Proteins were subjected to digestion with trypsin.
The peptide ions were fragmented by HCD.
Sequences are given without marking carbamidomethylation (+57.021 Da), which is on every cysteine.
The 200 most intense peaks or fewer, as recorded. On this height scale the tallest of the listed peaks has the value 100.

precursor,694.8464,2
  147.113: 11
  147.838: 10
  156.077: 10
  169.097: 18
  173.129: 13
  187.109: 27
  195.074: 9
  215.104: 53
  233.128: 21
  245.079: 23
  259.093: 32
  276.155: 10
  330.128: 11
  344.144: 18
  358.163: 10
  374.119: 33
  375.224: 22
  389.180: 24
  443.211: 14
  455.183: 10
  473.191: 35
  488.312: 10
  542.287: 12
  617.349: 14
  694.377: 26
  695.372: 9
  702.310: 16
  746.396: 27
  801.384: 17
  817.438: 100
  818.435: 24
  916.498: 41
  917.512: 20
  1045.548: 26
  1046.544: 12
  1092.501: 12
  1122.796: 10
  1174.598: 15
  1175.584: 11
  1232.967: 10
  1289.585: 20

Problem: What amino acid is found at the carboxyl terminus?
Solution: Lysine, symbol K.

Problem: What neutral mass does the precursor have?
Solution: 1387.678 Da. Working: subtract the proton mass 1.00728 from the m/z, then multiply by 2.

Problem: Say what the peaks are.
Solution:
  147.113 y(1) +K
  276.155 y(2) +E
  375.224 y(3) +V
  488.312 y(4) +L
  617.349 y(5) +E
  746.396 y(6) +E
  817.438 y(7) +A
  916.498 y(8) +V
  1045.548 y(9) +E
  1174.598 y(10) +E
  1289.585 y(11) +D
  215.104 b(2) +VD
  344.144 b(3) +E
  473.191 b(4) +E
  455.183 b(4)-H2O
  187.109 a(2)
  245.079 internal DE
  259.093 internal EE
  330.128 internal AEE
  358.163 internal EEV
  374.119 internal DEE
  818.435 y(7) 13C
  1046.544 y(9) 13C

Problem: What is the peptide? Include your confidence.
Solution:
- VDEEVAEELVEK 99%

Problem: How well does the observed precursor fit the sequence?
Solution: Theoretical m/z = 694.8432, thus error = +4.6 ppm.